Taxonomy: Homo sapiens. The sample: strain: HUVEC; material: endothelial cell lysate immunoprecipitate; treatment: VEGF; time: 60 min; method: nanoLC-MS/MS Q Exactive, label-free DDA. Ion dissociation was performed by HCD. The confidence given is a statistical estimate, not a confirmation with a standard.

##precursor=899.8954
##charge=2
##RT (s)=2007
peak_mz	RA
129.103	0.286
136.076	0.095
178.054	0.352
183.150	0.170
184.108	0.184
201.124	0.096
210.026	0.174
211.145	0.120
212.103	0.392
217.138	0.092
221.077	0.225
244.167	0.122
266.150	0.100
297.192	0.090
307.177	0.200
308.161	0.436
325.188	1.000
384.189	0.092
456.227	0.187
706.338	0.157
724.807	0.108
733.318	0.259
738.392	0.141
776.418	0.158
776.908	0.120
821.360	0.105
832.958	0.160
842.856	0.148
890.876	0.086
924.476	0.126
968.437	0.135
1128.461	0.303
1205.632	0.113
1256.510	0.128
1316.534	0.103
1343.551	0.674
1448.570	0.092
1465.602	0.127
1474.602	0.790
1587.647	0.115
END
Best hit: NPIMSQC(cam)FDRSELSD
ID confidence: near certain
Molecular formula: C73H115N21O28S2; Monoisotopic mass: 1797.7662 Da; Species: Homo sapiens; Observed mass: 1797.776 Da; Order not fixed by the main ion series: R10-E12, S14-D15
Peak assignments:
* 325.188 = b3
* 1474.602 = y12
* 1343.551 = y11
* 308.161 = b3-17
* 212.103 = b2
* 1128.461 = y9
* 733.318 = b12^2
* 221.077 = y2
* 307.177 = b3-18
* 456.227 = b4
* 184.108 = a2
* 183.150 = internal PI-28
* 706.338 = y6
* 842.856 = y14^2
* 968.437 = y8
* 1256.510 = y10
* 1465.602 = b12
* 211.145 = internal PI
* 1587.647 = y13
* 724.807 = b12-17^2
* 821.360 = y7
* 201.124 = internal LS
* 1448.570 = b12-17
* 297.192 = a3
* 890.876 = p-18^2